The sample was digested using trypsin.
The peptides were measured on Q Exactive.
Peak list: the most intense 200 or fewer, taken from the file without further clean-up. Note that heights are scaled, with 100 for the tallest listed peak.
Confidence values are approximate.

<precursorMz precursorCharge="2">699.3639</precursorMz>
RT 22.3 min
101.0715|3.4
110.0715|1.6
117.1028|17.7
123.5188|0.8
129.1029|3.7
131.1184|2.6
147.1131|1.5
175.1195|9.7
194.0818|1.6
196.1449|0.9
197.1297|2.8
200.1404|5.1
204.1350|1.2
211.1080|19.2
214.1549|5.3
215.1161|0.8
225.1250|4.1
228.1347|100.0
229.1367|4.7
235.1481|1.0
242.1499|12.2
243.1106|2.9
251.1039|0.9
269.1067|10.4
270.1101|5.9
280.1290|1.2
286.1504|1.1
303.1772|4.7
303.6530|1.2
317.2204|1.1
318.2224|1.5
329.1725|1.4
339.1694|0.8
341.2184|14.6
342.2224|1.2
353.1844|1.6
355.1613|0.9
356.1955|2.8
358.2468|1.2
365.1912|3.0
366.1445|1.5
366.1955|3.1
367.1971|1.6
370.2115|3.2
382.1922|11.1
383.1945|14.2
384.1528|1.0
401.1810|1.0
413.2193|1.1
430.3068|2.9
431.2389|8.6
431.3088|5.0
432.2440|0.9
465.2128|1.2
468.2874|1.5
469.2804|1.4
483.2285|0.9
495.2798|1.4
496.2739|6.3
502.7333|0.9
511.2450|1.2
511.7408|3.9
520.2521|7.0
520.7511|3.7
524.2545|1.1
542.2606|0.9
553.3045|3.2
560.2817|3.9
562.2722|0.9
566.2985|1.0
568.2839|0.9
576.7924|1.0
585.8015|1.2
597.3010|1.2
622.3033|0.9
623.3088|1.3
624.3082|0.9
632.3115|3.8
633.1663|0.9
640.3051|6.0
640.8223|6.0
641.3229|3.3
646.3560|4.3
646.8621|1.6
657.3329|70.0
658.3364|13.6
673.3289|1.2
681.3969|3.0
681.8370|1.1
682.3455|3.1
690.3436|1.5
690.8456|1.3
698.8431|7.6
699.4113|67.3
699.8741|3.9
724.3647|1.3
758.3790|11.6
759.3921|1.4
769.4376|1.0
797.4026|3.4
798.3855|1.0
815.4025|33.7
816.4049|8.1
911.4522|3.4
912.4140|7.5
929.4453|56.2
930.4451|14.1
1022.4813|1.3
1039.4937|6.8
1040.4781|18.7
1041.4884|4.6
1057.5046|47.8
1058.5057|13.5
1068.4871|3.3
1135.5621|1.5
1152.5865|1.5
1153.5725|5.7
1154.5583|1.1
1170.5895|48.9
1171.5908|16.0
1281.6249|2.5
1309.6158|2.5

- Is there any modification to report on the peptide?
  None.

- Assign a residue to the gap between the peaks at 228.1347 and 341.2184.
  The spacing of 113.0837 matches leucine or isoleucine (L/I), whose residue mass is 113.0841.

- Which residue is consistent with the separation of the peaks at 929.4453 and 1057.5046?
  Spacing 128.0593 -> glutamine (Q), residue mass 128.0586.

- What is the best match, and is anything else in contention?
  VQIQNGTPEQQR
Assignment confidence: 99%

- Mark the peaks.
  228.1347 [b2], 657.3329 [y5], 929.4453 [y8], 1170.5895 [y10], 1057.5046 [y9], 815.4025 [y7], 211.1080 [b2-NH3], 1040.4781 [y9-NH3], 1171.5908 [y10 isotope], 341.2184 [b3], 930.4451 [y8 isotope], 658.3364 [y5 isotope], 1058.5057 [y9 isotope], 242.1499 [int. QI], 758.3790 [y6], 175.1195 [y1], 431.2389 [y3], 816.4049 [y7 isotope], 912.4140 [y8-NH3], 520.2521 [y9-H2O++], 1039.4937 [y9-H2O], 640.3051 [y5-NH3], 640.8223 [y11-H2O++], 1153.5725 [y10-NH3], 214.1549 [int. QI-CO], 200.1404 [a2], 229.1367 [b2 isotope], 303.1772 [y2], 1041.4884 [y9-NH3 isotope], 560.2817 [y4], 520.7511 [y9-H2O++ isotope], 101.0715 [imm. Q], 641.3229 [y11-H2O++ isotope], 370.2115 [int. QIQ], 243.1106 [int. QN], 356.1955 [int. IQN], 1281.6249 [y11-NH3], 1152.5865 [y10-H2O], 469.2804 [b4], 724.3647 [b7-NH3], 342.2224 [b3 isotope], 585.8015 [y10++], 286.1504 [y2-NH3], 576.7924 [y10-H2O++], 566.2985 [b5-NH3], 401.1810 [int. QNGT], 355.1613 [int. PEQ], 432.2440 [y3 isotope], 215.1161 [int. QN-CO]

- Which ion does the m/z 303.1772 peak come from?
  m/z 303.1772 is assigned as y2, that is, the last 2 residues (QR), charge 1+.

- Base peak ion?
  Identity of m/z 228.1347: b2 - the first 2 residues (VQ), charge 1+.

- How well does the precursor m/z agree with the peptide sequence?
  The mass error is +5.3 ppm, as the calculated m/z is 699.3602.

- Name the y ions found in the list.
  y1, y2, y3, y4, y5, y6, y7, y8, y9 and y10.